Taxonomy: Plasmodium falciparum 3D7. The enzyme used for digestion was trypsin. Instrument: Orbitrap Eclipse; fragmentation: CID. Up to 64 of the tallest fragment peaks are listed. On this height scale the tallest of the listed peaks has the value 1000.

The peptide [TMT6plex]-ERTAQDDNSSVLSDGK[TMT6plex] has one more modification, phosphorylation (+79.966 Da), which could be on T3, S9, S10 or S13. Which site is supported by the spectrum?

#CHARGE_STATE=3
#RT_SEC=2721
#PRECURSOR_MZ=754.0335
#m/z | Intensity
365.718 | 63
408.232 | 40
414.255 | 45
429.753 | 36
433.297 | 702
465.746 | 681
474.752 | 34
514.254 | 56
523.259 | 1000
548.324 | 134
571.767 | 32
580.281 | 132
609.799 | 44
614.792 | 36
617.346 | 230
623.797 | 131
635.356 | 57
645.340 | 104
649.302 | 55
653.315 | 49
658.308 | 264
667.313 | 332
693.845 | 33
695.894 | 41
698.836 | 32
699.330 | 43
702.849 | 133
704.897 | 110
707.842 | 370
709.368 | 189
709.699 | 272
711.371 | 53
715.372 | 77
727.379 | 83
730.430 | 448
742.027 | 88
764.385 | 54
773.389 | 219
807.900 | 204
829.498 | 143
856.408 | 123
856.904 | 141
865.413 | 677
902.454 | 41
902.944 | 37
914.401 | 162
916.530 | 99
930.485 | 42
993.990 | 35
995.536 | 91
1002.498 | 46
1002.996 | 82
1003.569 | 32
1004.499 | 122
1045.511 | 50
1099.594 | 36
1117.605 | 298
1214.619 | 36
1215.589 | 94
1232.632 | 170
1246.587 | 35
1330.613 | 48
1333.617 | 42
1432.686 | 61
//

S13, not S10, is consistent with b(10)++ at 667.313, b(12)++ at 773.389 and b(11) at 1432.686. Putting the modification on S13 matches b(9)++ at 623.797, b(10)++ at 667.313 and b(12)++ at 773.389; putting it on S9 does not. A modification at S13 accounts for b(6)++ at 465.746, b(7)++ at 523.259 and b(10)++ at 667.313, whereas one at T3 does not. The modification sits at S13, so the peptide is [TMT6plex]-ERTAQDDNSSVLS[Phospho]DGK[TMT6plex].

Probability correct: 0.99
Fragment assignments:
365.718 → y(5)-H3PO4++
408.232 → b(5)++
433.297 → y(2)
465.746 → b(6)++
514.254 → b(7)-H2O++
523.259 → b(7)++
548.324 → y(3)
571.767 → b(8)-NH3++
580.281 → b(8)++
614.792 → b(9)-H2O++
617.346 → y(4)-H3PO4
623.797 → b(9)++
658.308 → b(10)-H2O++
667.313 → b(10)++
707.842 → b(11)-H2O++
730.430 → y(5)-H3PO4
764.385 → b(12)-H2O++
773.389 → b(12)++
807.900 → b(13)-H3PO4++
829.498 → y(6)-H3PO4
865.413 → b(14)-H3PO4++
902.454 → y(15)-H3PO4++
914.401 → b(14)++
916.530 → y(7)-H3PO4
930.485 → b(6)
1003.569 → y(8)-H3PO4
1045.511 → b(7)
1117.605 → y(9)-H3PO4
1215.589 → y(9)
1232.632 → y(10)-H3PO4
1246.587 → b(9)
1330.613 → y(10)
1333.617 → b(10)
1432.686 → b(11)